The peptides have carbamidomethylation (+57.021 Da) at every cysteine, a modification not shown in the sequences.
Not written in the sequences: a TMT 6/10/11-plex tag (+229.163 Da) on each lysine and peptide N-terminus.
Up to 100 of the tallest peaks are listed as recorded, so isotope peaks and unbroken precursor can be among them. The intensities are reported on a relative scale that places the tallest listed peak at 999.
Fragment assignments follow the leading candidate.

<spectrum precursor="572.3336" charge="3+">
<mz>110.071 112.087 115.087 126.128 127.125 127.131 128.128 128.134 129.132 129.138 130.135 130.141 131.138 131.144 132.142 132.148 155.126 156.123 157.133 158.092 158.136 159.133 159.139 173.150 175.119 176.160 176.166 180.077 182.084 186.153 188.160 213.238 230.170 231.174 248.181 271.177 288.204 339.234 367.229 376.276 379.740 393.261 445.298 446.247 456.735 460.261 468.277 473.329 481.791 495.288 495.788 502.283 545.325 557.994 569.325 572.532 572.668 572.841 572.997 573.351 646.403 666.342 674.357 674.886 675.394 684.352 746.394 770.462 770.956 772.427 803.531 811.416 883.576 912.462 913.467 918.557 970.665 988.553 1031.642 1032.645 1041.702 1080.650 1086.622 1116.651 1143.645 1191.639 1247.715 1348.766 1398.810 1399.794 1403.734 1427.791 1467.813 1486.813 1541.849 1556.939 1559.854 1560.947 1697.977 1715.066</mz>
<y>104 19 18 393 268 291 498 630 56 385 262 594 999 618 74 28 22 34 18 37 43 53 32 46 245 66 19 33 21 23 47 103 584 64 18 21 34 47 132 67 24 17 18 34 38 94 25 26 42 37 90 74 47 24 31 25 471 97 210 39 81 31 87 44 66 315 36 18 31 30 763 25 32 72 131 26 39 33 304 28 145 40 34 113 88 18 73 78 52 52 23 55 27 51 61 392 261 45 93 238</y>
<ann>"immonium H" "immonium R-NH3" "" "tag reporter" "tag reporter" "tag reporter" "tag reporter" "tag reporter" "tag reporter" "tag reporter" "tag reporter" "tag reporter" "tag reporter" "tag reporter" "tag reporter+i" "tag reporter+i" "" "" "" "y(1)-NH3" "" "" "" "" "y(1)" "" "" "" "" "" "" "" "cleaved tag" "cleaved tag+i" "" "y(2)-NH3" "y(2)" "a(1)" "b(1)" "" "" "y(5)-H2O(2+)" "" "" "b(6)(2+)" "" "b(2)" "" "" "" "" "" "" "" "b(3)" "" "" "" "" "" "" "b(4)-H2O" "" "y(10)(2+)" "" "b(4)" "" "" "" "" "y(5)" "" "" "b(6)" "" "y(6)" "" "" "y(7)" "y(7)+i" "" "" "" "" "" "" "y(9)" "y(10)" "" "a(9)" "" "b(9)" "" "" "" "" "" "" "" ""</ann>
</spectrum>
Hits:
- HTTDLDASKIR: 99%
Precursor error: +0.6 ppm
Matched intensity: 66%
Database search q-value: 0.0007
Source protein: Creatine kinase U-type, mitochondrial (CKMT1A, P12532)
Protein's organism: Homo sapiens
Residues the ladder does not order: A7-K9

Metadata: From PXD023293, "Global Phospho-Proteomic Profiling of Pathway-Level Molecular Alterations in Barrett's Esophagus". The biological source of the sample is Homo sapiens. Sample details: material: esophageal biopsy; multiplexed: Barrett's esophagus, paired adjacent normal and non-Barrett's control biopsies. Peptides were produced with trypsin as the protease. Instrument: Q Exactive HF-X. Charge deconvolution was applied to those fragments whose charge was readable.